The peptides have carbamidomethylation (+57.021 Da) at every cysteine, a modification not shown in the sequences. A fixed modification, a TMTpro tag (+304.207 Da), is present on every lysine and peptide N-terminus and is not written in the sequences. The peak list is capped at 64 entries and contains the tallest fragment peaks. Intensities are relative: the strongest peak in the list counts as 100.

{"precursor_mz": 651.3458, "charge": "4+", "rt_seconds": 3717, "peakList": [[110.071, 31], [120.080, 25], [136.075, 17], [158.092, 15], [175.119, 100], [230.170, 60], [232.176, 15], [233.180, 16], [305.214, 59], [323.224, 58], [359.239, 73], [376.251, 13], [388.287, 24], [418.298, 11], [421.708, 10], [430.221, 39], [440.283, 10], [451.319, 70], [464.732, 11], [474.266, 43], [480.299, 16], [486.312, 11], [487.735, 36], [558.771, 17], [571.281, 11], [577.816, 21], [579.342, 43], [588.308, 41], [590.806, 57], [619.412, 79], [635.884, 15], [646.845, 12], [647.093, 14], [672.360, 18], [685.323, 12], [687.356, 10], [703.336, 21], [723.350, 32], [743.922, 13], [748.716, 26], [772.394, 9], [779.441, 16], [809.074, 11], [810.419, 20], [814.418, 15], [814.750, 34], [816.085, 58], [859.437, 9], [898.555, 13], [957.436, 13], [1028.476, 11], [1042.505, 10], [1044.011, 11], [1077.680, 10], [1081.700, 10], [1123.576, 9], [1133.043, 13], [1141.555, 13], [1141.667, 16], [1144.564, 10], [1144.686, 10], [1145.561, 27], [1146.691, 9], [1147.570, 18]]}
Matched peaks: 120.08 -> imm F; 158.09 -> y1-NH3; 175.12 -> y1; 305.21 -> whole tag; 359.24 -> y3; 421.71 -> y7-NH3^2; 430.22 -> y7^2; 474.27 -> y4; 486.31 -> b3^2; 487.74 -> y8^2; 558.77 -> y10^2; 571.28 -> y5-NH3; 579.34 -> b5^2; 588.31 -> y5; 635.88 -> b6^2; 646.85 -> precursor-H2O^4; 647.09 -> precursor-NH3^4; 672.36 -> b13^3; 685.32 -> y6-H2O; 703.34 -> y6; 723.35 -> y13^2; 743.92 -> b8^2; 748.72 -> b15^3; 772.39 -> b16^3; 779.44 -> b9^2; 859.44 -> y7; 957.44 -> y8-NH3; 1028.48 -> y9-NH3
Best hit: SKFADLSEAAN[Deamidated]RN[Deamidated]NDALR
Posterior probability: 90%
Also possible: SKFADLSEAAN[Deamidated]RNN[Deamidated]DALR, probability 5%
The doubt is over which residue is modified.
Precursor mass error: -4.0 ppm
Taxon: Homo sapiens
Order not shown by the fragments: S1-F3, A4-D5, S7-E8

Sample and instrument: The material is from Homo sapiens. The peptides come from proteins digested with trypsin. Setup: Orbitrap Exploris 480, HCD.